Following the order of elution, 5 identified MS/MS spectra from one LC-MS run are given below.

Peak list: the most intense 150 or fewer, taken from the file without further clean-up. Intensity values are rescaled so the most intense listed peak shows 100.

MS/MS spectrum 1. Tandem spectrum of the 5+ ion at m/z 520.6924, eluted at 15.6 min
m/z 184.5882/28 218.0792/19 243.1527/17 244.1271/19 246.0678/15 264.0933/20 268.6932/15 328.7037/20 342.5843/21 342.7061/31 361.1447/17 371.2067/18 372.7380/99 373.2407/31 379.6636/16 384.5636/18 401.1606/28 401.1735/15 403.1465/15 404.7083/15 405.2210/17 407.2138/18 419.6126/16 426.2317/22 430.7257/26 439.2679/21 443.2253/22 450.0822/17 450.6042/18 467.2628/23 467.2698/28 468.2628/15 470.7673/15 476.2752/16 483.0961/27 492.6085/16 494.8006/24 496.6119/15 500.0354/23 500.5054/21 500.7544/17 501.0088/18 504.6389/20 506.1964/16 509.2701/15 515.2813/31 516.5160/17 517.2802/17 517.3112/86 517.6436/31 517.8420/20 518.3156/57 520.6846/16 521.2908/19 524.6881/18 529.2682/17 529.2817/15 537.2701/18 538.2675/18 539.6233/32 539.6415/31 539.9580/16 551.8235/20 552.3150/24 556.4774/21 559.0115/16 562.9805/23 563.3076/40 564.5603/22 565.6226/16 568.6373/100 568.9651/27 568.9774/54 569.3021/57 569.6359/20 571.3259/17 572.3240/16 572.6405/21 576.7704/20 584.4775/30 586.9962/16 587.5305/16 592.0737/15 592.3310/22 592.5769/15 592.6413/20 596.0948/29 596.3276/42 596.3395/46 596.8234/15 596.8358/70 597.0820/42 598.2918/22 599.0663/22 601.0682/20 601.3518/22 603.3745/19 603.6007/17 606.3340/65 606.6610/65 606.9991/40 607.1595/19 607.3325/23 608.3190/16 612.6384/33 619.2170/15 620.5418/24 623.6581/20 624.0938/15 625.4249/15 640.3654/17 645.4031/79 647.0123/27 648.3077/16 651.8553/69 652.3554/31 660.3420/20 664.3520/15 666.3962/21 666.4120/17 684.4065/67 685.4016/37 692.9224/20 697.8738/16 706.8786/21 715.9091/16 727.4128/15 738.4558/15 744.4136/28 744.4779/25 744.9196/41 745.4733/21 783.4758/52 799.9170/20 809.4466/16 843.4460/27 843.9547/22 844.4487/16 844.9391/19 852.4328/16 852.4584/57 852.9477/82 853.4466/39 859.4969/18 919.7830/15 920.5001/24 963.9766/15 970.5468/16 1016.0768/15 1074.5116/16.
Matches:
1) SLQNKLVISEGKAEDKDVKGRALT (confidence 99%)
Chemical formula: C111H195N33O38; Calculated monoisotopic mass: 2598.4341 Da; Bonds covered: 14 of 23; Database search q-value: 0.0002; Order not shown by the fragments: S1-N4, A13-E14, D15-K16, G20-T24
What each peak is: 517.3112 y5; 645.4031 y6; 744.4779 y7; 372.7380 y7^2; 859.4969 y8; 551.8235 y10^2; 651.8553 y12^2; 715.9091 y13^2; 744.4136 y14^2; 496.6119 y14^3; 539.6233 y15^3; 852.4584 y16^2; 568.6373 y16^3; 606.3340 y17^3; 443.2253 b4; 571.3259 b5; 684.4065 b6; 342.7061 b6^2; 783.4758 b7; 799.9170 y15-H2O^2; 843.4460 y16-H2O^2; 666.3962 b6-H2O; 640.3654 b12-H2O^2; 517.2802 parent-NH3^5; 371.2067 int QNK; 373.2407 y7^2 iso1; 518.3156 y5 iso1; 539.9580 y15^3 iso1; 652.3554 y12^2 iso1; 744.9196 y14^2 iso1; 843.9547 y16-H2O^2 iso1; 844.4487 y16-H2O^2 iso2

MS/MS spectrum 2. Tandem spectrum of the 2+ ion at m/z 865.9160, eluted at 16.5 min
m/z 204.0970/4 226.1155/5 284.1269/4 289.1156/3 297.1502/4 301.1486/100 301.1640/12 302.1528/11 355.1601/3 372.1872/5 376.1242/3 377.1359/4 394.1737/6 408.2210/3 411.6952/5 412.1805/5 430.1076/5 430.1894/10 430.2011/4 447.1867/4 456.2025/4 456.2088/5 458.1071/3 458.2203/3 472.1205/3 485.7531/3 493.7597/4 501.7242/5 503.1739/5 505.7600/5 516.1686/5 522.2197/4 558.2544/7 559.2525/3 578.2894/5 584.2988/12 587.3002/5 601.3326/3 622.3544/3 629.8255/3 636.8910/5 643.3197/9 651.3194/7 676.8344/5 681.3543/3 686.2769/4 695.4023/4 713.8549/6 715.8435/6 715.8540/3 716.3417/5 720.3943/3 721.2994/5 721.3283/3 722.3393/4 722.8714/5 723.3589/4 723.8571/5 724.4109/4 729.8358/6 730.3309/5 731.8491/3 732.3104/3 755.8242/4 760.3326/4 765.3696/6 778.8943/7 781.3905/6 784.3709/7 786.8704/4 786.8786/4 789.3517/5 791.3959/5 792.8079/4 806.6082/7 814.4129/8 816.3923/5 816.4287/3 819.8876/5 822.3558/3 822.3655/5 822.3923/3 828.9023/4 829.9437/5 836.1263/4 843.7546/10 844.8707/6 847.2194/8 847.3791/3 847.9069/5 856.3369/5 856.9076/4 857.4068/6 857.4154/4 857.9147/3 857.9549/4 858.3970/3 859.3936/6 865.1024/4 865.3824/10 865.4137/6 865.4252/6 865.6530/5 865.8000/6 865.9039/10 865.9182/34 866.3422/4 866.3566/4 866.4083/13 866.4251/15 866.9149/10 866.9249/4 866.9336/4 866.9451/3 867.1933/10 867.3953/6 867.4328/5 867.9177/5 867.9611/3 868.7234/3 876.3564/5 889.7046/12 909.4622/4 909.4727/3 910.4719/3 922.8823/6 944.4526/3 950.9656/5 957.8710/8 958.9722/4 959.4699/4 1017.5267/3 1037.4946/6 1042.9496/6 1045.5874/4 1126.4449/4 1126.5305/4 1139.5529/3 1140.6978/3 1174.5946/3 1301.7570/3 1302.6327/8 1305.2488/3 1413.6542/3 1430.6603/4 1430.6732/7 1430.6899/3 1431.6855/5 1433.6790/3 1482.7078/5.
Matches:
1) SAEPAKPDITYQEPQG (confidence 99%)
Chemical formula: C75H115N19O28; Calculated monoisotopic mass: 1729.8159 Da; Bonds covered: 11 of 15; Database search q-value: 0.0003; Order not shown by the fragments: E3-A5, D8-I9, Q15-G16
What each peak is: 204.0970 y2; 301.1486 y3; 430.1894 y4; 558.2544 y5; 721.3283 y6; 822.3655 y7; 786.8786 y14^2; 822.3923 y15^2; 456.2088 b5; 584.2988 b6; 681.3543 b7; 909.4622 b9; 505.7600 b10^2; 587.3002 b11^2; 651.3194 b12^2; 1430.6732 b13; 715.8435 b13^2; 284.1269 y3-NH3; 412.1805 y4-H2O; 713.8549 y13-NH3^2; 578.2894 b11-H2O^2; 1413.6542 b13-NH3; 819.8876 b15-NH3^2; 856.9076 parent-H2O^2; 857.4068 parent-NH3^2; 865.9182 parent^2; 355.1601 int QEP; 522.2197 int TYQE; 622.3544 int PAKPDI; 302.1528 y3 iso1; 559.2525 y5 iso1; 716.3417 b13^2 iso1; 857.4154 parent-H2O^2 iso1; 857.9147 parent-H2O^2 iso2; 910.4719 b9 iso1; 1431.6855 b13 iso1

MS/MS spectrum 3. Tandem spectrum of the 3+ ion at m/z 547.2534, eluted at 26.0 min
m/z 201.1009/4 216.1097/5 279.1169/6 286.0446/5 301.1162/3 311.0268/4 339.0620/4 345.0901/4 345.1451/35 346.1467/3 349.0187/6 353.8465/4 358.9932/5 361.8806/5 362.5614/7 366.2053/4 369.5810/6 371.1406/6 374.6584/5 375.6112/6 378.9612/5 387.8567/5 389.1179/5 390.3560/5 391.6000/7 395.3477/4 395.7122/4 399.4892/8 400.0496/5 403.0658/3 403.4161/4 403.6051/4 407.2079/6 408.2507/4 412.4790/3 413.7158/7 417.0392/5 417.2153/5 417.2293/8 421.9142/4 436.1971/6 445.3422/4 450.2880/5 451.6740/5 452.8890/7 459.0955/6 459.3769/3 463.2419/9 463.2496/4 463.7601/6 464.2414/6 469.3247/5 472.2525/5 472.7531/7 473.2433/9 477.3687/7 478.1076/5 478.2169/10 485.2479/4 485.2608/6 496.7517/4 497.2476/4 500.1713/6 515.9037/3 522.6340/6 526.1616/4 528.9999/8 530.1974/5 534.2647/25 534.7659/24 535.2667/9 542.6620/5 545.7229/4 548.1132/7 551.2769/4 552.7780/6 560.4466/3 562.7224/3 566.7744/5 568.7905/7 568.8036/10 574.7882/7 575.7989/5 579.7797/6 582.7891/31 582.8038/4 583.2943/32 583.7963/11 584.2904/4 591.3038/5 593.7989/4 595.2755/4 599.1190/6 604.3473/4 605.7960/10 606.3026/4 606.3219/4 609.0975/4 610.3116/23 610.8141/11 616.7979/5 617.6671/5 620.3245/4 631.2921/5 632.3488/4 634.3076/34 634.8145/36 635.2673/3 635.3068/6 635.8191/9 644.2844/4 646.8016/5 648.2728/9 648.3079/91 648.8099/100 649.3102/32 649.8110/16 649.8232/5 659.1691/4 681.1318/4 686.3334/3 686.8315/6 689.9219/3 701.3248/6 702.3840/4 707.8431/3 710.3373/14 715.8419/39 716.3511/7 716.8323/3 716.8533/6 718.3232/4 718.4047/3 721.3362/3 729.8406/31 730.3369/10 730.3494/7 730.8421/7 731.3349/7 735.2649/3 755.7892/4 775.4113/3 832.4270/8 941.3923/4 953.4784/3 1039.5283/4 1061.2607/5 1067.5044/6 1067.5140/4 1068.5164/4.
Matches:
1) GYGWPRHVGGPMYY (confidence 90%)
Chemical formula: C78H102N20O18S; Calculated monoisotopic mass: 1638.7402 Da; Bonds covered: 6 of 13; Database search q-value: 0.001; Order not shown by the fragments: G1-Y2, G3-V8
What each peak is: 345.1451 y2; 710.3373 y12^2; 953.4784 b8; 1067.5140 b10; 534.2647 b10^2; 582.7891 b11^2; 648.3079 b12^2; 729.8406 b13^2; 496.7517 b9-H2O^2; 721.3362 b13-NH3^2; 1039.5283 a10; 346.1467 y2 iso1; 534.7659 b10^2 iso1; 535.2667 b10^2 iso2; 583.2943 b11^2 iso1; 583.7963 b11^2 iso2; 648.8099 b12^2 iso1; 649.3102 b12^2 iso2; 649.8110 b12^2 iso3; 730.3369 b13^2 iso1; 730.8421 b13^2 iso2; 1068.5164 b10 iso1

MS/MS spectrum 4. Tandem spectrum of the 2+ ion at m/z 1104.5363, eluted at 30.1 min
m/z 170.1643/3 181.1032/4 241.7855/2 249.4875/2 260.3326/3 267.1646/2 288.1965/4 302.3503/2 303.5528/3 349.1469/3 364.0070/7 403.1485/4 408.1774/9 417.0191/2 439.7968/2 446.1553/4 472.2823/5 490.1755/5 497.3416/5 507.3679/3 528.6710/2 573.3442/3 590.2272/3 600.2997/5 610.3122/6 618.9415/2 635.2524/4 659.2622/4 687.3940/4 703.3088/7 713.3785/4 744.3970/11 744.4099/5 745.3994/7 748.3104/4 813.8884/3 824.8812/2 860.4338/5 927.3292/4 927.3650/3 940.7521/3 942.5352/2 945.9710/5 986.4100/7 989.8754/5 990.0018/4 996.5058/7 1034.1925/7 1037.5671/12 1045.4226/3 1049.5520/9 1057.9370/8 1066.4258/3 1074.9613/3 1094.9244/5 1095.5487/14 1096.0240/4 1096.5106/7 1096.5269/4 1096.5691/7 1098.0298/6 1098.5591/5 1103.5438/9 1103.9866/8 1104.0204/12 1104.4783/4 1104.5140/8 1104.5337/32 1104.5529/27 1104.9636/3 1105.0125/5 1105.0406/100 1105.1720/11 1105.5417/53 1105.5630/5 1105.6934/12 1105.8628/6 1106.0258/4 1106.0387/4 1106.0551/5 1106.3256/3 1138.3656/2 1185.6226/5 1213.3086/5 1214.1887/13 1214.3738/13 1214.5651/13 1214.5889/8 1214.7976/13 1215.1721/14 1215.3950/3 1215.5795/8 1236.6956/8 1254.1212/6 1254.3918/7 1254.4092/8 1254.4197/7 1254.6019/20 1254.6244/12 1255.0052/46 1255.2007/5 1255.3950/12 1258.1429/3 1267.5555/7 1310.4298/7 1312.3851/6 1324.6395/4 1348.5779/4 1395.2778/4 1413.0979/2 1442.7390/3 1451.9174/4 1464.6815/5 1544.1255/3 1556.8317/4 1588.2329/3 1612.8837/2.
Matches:
1) SEDASYINGETVVVGGGTPSRL (confidence 90%)
Chemical formula: C93H150N26O36; Calculated monoisotopic mass: 2207.0706 Da; Bonds covered: 10 of 21; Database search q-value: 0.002; Order not shown by the fragments: S1-E2, D3-A4, Y6-I7, N8-E10, T11-V12, P19-S20, R21-L22
What each peak is: 288.1965 y2; 472.2823 y4; 573.3442 y5; 744.3970 y8; 942.5352 y10; 1442.7390 y15; 996.5058 y20^2; 403.1485 b4; 490.1755 b5; 1066.4258 b10; 1464.6815 b14; 713.3785 y15-NH3^2; 748.3104 b7-H2O; 1348.5779 b13-NH3; 1095.5487 parent-H2O^2; 1096.0240 parent-NH3^2; 1104.5337 parent^2; 745.3994 y8 iso1; 1096.5269 parent-NH3^2 iso1

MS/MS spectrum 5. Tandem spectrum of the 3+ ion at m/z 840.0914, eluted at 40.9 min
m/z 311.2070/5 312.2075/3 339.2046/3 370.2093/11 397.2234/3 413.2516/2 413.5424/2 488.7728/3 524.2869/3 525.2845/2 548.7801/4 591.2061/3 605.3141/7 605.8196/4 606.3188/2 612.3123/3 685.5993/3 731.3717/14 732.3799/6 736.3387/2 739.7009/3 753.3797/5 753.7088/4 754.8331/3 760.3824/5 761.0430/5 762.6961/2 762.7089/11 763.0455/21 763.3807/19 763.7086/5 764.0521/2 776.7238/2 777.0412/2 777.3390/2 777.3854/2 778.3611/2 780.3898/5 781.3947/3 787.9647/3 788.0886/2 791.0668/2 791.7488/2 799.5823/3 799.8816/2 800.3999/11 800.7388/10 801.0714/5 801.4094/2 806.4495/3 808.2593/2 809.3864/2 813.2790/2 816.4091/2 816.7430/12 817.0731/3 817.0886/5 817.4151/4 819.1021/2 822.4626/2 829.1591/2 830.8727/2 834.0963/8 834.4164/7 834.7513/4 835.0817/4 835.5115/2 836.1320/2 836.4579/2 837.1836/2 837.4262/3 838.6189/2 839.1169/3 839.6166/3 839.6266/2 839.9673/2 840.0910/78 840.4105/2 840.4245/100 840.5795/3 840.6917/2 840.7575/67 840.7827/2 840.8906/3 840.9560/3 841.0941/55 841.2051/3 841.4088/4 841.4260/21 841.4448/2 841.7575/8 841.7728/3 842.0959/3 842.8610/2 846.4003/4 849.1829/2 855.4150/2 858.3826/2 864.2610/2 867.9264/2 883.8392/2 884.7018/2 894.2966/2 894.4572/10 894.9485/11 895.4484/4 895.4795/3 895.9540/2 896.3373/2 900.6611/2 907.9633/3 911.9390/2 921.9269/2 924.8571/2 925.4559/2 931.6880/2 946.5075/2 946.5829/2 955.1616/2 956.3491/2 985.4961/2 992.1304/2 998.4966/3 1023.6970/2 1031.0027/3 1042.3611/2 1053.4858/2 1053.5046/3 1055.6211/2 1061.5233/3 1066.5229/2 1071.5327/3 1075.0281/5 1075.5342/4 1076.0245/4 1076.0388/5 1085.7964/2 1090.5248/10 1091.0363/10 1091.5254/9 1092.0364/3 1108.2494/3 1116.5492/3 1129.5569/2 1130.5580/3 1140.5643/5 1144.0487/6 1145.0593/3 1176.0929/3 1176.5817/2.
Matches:
1) APAVGQFWHVTDLHLDPTYHIT (confidence 90%)
Chemical formula: C118H168N30O32; Calculated monoisotopic mass: 2517.2441 Da; Bonds covered: 10 of 21; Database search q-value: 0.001; Order not shown by the fragments: P2-A3, G5-Q6, F7-D12, P17-Y19, H20-T22
What each peak is: 370.2093 y3; 731.3717 y6; 846.4003 y7; 548.7801 y9^2; 605.3141 y10^2; 1090.5248 y18^2; 760.3824 y19^3; 816.4091 y21^3; 339.2046 b4; 524.2869 b6; 780.3898 b14^2; 894.4572 b16^2; 1075.0281 b19^2; 1053.5046 y17-NH3^2; 1066.5229 b19-NH3^2; 311.2070 a4; 834.0963 parent-H2O^3; 834.4164 parent-NH3^3; 840.0910 parent^3; 612.3123 int PTYHI; 605.8196 y10^2 iso1; 606.3188 y10^2 iso2; 732.3799 y6 iso1; 834.7513 parent-NH3^3 iso1; 835.0817 parent-NH3^3 iso2; 840.4245 parent^3 iso1; 840.7575 parent^3 iso2; 1075.5342 b19^2 iso1; 1076.0388 b19^2 iso2

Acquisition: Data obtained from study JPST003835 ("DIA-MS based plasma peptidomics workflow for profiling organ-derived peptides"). Taxonomy: Mus musculus. The study builds a DIA-MS peptidomics workflow for mouse plasma, using organ-derived peptides to make empirical spectral libraries. Peptide extracts from plasma and eleven organs were acquired by DDA and DIA, used to build libraries, and then applied to plasma DIA data. Endogenous peptide extraction from mouse plasma (6 µL equivalent) and organs (400 µg equivalent); timsTOF HT LC-MS with DDA and DIA acquisition; some liver DDA runs compare precursor charge ranges 1-5 and 2-5. Sample conditions: material: kidney; extract: endogenous peptide extract. Digestion protocol: none (no protease). The data come from timsTOF HT.